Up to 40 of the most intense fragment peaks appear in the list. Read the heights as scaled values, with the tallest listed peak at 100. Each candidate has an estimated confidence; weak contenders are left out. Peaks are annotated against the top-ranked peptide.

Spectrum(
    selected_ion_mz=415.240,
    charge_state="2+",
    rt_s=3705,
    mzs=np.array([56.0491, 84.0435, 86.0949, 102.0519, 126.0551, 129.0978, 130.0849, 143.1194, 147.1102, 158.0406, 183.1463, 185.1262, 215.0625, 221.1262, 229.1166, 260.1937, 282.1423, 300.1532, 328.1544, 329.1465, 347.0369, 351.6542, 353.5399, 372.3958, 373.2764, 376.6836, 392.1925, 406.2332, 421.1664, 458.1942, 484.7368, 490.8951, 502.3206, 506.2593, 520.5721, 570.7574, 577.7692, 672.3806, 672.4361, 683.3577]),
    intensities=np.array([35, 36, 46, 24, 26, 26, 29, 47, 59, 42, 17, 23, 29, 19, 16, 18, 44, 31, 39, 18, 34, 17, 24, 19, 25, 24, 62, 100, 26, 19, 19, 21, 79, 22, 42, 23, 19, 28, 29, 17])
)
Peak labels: Imm-E-18 = 84.0435, Imm-L/I = 86.0949, y1-17 = 130.0849, y1 = 147.1102, b1 = 158.0406, b2 = 215.0625, y2 = 260.1937, a3 = 300.1532, b3 = 328.1544, y3 = 373.2764, parent-18^2+ = 406.2332, y4 = 502.3206, y6 = 672.4361, b6 = 683.3577
Likeliest peptide: [Formyl]-EGLELLK
Confidence: strong
Mods: formylation on the N-terminus | Theoretical neutral mass: 828.4593 Da | Intensity explained: 46% | Bond coverage: 6 of 6 | Observed mass: 828.465 Da | Residues whose order the peaks leave open: none

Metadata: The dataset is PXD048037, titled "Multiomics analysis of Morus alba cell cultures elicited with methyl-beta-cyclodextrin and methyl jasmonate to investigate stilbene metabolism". The biological source of the sample is Morus alba. Conditions of this sample: material: suspension culture cells; extract: total protein, phenol extraction, tryptic digest. The digestion used trypsin. Spectra were acquired by CID fragmentation; the instrument was 6550 iFunnel Q-TOF LC/MS.